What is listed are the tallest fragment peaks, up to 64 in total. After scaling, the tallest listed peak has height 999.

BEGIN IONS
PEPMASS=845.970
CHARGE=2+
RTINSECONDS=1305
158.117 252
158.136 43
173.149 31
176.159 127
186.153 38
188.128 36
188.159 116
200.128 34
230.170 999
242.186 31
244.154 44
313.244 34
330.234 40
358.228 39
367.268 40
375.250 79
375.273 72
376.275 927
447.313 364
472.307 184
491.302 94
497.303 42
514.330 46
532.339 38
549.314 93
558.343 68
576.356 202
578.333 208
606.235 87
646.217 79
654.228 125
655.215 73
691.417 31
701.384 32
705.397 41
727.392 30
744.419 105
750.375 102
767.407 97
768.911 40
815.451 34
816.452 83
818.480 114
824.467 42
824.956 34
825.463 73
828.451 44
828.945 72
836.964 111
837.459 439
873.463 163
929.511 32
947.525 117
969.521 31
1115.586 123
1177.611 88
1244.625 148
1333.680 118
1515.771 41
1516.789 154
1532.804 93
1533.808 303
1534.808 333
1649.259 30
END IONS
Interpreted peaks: y1 +K[+229.1629] 376.275, y2 +A 447.313, y3 +E 576.356, y4 +E 705.397, y5 +L 818.480, y6 +E 947.525, y8 +TE 1177.611, b1 +[+229.1629]-Q 358.228, b2 +R 514.330, b4 +TE 744.419, b5 +E 873.463, b7 +LE 1115.586, b8 +E 1244.625, y3-H2O 558.343, y6-H2O 929.511, b2-NH3 497.303, b4-NH3 727.392, b6-NH3 969.521, a1 330.234, prec-H2O++ 836.964, prec-NH3++ 837.459, whole tag 230.170
Top hit: [+229.1629]-QRTEELEEAK[+229.1629]
Confidence: 99%
Formula: C66[13C]8H125N17[15N]2O25; Calculated mass: 1689.9303 Da; Explained intensity: 53%; Cleavages seen: 8 of 9; Specificity: one end was not made by the enzyme

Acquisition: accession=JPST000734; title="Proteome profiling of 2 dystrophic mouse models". Taxonomy: Mus musculus. Conditions of this sample: strain: C57BL/6 background; material: tibialis anterior muscle; health: mixed: healthy and Duchenne muscular dystrophy models; multiplexed genotypes: wild type, mdx, mdx52 (3 mice each); fraction: IEF fraction 52. Digestion of the proteins employed trypsin. Instrument: Q Exactive; fragmentation: HCD.